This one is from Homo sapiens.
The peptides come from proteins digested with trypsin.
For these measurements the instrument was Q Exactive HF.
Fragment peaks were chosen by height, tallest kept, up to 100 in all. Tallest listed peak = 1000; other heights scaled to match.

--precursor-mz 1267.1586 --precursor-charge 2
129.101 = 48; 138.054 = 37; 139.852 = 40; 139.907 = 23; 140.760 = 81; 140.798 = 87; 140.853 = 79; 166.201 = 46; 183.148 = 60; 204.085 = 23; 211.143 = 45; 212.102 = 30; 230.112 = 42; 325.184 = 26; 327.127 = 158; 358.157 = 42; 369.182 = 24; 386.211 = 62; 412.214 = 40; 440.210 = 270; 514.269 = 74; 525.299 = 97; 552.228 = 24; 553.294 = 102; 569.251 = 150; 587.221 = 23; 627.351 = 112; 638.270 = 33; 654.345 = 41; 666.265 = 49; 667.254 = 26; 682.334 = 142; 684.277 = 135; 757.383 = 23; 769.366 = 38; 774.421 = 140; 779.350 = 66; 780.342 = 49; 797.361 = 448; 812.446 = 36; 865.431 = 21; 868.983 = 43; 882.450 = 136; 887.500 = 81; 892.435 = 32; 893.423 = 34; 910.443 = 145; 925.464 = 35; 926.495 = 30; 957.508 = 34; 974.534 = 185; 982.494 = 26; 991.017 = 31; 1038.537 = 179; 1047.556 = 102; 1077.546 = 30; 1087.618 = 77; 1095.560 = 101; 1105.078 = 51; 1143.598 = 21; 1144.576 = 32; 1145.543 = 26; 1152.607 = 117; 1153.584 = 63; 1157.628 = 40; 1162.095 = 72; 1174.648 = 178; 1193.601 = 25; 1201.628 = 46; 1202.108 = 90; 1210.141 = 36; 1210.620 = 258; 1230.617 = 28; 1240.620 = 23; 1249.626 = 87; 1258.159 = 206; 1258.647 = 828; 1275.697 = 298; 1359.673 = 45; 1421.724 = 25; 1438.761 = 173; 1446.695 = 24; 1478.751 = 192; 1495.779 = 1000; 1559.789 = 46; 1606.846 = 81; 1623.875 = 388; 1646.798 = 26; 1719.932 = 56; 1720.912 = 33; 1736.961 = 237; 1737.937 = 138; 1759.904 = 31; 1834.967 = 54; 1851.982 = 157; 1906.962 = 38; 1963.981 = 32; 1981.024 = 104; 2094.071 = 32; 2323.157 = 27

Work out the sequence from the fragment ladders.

Precursor: m/z 1267.1586; charge: 2+; neutral mass: 2532.303 Da.

y-ion ladder, read starting at the C-terminus, from H2O plus a proton (19.018):
y2 230.112: +211.094 = a gap that fits N + P (order open)
y3 386.211: +156.099 = R
y4 514.269: +128.058 = Q
y5 627.351: +113.082 = L/I
y6 774.421: +147.070 = F
y7 887.500: +113.079 = L/I
y8 974.534: +87.034 = S
y9 1087.618: +113.084 = L/I
y10 1174.648: +87.030 = S
y11 1275.697: +101.049 = T
y12 1438.761: +163.064 = Y
y13 1495.779: +57.018 = G
y14 1623.875: +128.096 = K
y15 1736.961: +113.086 = L/I
y16 1851.982: +115.021 = D
y17 1981.024: +129.042 = E
Remainder from the last y ion to MH+: 552.29 = residues not identified by this step

b ladder, starting at 1.007 for a proton, read from the N-terminus:
b2 211.143: +210.136 = a gap that fits L/I + P (order open)
b3 325.184: +114.041 = N
b4 440.210: +115.026 = D
b5 553.294: +113.084 = L/I
b6 682.334: +129.040 = E
b7 797.361: +115.027 = D
b8 910.443: +113.082 = L/I
b9 1038.537: +128.094 = K
b10 1095.560: +57.023 = G
b12 1359.673: +264.113 = a gap that fits T + Y (order open)
b13 1446.695: +87.022 = S
b14 1559.789: +113.094 = L/I
b16 1759.904: +200.115 = a gap that fits L/I + S, or T + V (order open)
b17 1906.962: +147.058 = F

Putting the steps together: [210.136]NDLEDLKGYTSLSLFLQR[211.094]. This is not a full sequence. Mass does not tell L from I, so L stands for either.

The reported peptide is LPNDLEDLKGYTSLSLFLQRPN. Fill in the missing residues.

LP accounts for the 210.136 gap (calc. 210.137).
PN accounts for the 211.094 gap (calc. 211.096).
The peptide's calculated mass is 2532.322 Da.

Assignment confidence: fairly confident
Ions assigned: 1495.779: y13, 1258.647: prec-NH3++, 797.361: b7, 1623.875: y14, 1275.697: y11, 440.210: b4, 1210.620: y21++, 1736.961: y15, 1258.159: prec-H2O++, 1478.751: y13-NH3, 974.534: y8, 1038.537: b9, 1174.648: y10, 1438.761: y12, 327.127: int(PND), 1851.982: y16, 569.251: int(PNDLE), 910.443: b8, 682.334: b6, 774.421: y6, 882.450: a8, 684.277: int(PNDLED), 1152.607: b20++, 627.351: y5, 1981.024: y17, 553.294: b5, 1047.556: y18++, 1095.560: b10, 525.299: a5, 1202.108: y21-NH3++, 1606.846: y14-NH3, 887.500: y7, 1087.618: y9, 514.269: y4, 1162.095: y20++, 779.350: b7-H2O, 1153.584: y20-NH3++, 386.211: y3, 183.148: a2, 1719.932: y15-NH3, 1834.967: y16-NH3, 1105.078: y19++, 780.342: b7-NH3, 1559.789: b14, 211.143: b2, 1359.673: b12, 868.983: y15++, 230.112: y2, 358.157: int(DLE), 654.345: a6, 412.214: a4, 1157.628: y10-NH3, 1906.962: b17, 769.366: a7, 812.446: y14++, 957.508: y8-NH3, 893.423: b8-NH3, 892.435: b8-H2O, 1963.981: y17-NH3, 1759.904: b16, 991.017: y17++, 1077.546: b10-H2O, 926.495: y16++, 212.102: y2-H2O, 2323.157: y20, 982.494: y17-NH3++, 325.184: b3, 1421.724: y12-NH3, 1446.695: b13, 369.182: y3-NH3, 1240.620: b11-H2O, 1143.598: b20-H2O++